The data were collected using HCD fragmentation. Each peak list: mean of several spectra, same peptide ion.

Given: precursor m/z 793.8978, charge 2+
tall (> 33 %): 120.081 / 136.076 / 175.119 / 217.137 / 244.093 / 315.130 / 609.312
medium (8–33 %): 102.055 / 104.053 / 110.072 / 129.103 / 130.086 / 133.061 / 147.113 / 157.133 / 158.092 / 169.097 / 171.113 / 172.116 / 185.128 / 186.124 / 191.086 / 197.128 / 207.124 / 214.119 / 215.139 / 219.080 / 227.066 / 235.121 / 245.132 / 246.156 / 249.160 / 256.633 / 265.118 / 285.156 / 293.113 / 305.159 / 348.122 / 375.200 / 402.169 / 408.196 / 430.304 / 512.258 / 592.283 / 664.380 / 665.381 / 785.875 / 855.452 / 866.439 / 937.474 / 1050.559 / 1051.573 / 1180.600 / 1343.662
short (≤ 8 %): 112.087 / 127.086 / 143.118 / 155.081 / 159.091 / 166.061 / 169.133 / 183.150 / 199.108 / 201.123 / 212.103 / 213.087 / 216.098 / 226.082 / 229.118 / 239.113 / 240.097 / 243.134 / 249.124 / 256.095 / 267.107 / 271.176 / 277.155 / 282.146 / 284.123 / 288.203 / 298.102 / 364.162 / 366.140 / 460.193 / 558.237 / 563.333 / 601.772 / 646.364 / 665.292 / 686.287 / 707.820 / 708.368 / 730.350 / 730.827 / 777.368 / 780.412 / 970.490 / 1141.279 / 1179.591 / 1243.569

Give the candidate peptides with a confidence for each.
MLYELASDTGAFLR
Match confidence: 99%
Not ruled out: none close

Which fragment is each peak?
175.119	y1 +R
288.203	y2 +L
563.333	y5 +GAF
664.380	y6 +T
866.439	y8 +SD
937.474	y9 +A
1050.559	y10 +L
245.132	b2 +ML
408.196	b3 +Y
158.092	y1-17
271.176	y2-17
646.364	y6-18
217.137	a2
102.055	imm. E
104.053	imm. M
112.087	imm. R-17
120.081	imm. F
136.076	imm. Y

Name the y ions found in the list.
y1, y2, y5, y6, y8, y9 and y10.